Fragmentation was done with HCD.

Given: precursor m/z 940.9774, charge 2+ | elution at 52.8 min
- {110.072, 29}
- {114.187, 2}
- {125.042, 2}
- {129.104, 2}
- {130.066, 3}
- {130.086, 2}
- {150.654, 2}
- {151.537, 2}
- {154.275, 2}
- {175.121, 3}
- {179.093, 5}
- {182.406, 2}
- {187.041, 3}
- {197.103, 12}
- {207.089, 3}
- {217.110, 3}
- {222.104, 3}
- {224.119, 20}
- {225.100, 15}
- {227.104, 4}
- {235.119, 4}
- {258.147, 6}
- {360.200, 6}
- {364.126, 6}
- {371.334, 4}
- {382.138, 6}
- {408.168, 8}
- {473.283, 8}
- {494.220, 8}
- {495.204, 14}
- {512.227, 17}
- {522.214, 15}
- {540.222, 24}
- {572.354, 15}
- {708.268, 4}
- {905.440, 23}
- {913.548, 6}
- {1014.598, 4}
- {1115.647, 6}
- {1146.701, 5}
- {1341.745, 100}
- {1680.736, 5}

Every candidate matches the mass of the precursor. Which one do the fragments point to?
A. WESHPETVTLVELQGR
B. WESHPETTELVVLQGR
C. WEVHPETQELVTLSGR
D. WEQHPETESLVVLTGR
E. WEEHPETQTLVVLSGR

Candidate B. The number of matched b and y ions is 7 for A, 9 for B, 1 for C, 1 for D and 1 for E.

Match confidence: confident
Identified fragments: 110.072 = immonium H, 175.121 = y1, 197.103 = internal-SH-CO, 207.089 = internal-SH-H2O, 225.100 = internal-SH, 227.104 = internal-PE, 235.119 = internal-HP, 360.200 = y3, 473.283 = y4, 512.227 = a4, 522.214 = b4-H2O, 540.222 = b4, 572.354 = y5, 913.548 = y8, 1014.598 = y9, 1115.647 = y10, 1341.745 = y12